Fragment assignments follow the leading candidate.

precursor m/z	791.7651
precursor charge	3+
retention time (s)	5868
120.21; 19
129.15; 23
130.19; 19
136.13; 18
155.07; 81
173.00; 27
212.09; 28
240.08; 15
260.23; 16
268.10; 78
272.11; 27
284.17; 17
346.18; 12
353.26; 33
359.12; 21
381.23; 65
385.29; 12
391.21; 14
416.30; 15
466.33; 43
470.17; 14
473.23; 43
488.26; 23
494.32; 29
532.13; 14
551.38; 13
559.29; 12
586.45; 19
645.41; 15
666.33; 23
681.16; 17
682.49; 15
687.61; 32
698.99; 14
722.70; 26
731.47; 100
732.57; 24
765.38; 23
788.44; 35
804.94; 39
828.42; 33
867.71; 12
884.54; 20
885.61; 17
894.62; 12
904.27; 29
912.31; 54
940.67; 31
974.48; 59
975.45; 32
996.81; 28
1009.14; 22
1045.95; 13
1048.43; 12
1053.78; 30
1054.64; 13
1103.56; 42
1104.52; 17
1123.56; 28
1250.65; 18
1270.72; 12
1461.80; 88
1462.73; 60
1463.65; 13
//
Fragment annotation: y2 (260.23), y3 (416.30), y4 (473.23), y5 (586.45), y7 (788.44), y9 (974.48), y10 (1103.56), y11 (1250.65), y13 (1461.80), y13^2+ (731.47), y14^2+ (804.94), y16^2+ (912.31), y17^2+ (940.67), y18^2+ (996.81), y19^2+ (1053.78), b2 (155.07), b3 (268.10), b4 (381.23), b5 (494.32), b6 (551.38), b7 (666.33), b8 (765.38), b11 (1123.56), b12 (1270.72), b17^2+ (894.62), y1-H2O (129.15), a3 (240.08), a5 (466.33), y13^3+ or y9^2+ (488.26), y9 isotope (975.45), y10 isotope (1104.52), y13 isotope (1462.73)
Candidate sequences:
* PGILLGDVFPNFEADTTIGRIK: secure
Modified residues: none
Bonds covered: 16 of 21
Protein: Peroxiredoxin-6 (prdx6.S, Q7SYQ4)
Species: Xenopus laevis
Observed mass: 2372.273 Da

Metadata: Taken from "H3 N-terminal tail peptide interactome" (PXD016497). The analysed material came from Xenopus laevis. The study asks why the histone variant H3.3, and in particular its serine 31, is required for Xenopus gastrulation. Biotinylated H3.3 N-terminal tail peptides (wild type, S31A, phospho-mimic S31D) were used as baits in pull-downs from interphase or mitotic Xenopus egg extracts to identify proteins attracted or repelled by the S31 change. The sample: material: egg extract; extract: biotinylated H3.3 N-terminal tail peptide pull-down, streptavidin beads. Cleavage enzyme: trypsin. Instrument = Orbitrap Fusion; fragmentation = HCD. Fragment masses are of low resolution, good to about 0.5 m/z.